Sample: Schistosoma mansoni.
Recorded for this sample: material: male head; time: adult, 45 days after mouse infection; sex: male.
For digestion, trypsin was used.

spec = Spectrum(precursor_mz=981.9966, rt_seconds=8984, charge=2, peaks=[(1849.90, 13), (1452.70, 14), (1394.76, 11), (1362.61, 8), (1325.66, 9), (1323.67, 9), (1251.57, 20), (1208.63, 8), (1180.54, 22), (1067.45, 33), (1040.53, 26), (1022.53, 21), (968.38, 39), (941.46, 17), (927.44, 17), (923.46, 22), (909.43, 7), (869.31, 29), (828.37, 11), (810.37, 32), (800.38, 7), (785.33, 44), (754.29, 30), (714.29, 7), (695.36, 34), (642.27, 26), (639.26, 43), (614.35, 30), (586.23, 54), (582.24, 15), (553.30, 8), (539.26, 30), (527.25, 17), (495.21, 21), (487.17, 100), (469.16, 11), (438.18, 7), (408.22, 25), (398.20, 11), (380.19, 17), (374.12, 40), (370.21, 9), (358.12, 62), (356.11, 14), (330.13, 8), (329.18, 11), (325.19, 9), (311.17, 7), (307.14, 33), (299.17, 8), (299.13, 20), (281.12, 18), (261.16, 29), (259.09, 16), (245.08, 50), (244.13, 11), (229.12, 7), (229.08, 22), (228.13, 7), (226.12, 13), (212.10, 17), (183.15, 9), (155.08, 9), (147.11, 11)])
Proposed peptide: IPGGSVEDSVVLDGVMFNK [99%]
Formula: C86H139N21O29S
Matched intensity: 29%
Bond coverage: 14 of 18
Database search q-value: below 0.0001
Observed mass: 1961.979 Da
Ions assigned:
mz,ion
695.36,y6
810.37,y7
539.26,y4
261.16,y2
1040.53,b11
408.22,y3
923.46,y8
1022.53,y9
299.13,int. PGGS
212.10,int. PGG
527.25,int. PGGSVE
941.46,b10
1452.70,y13
1849.90,y18
244.13,y2-NH3
147.11,y1
398.20,int. PGGSV
183.15,a2
1325.66,b14
1323.67,y12
325.19,b4
1208.63,y11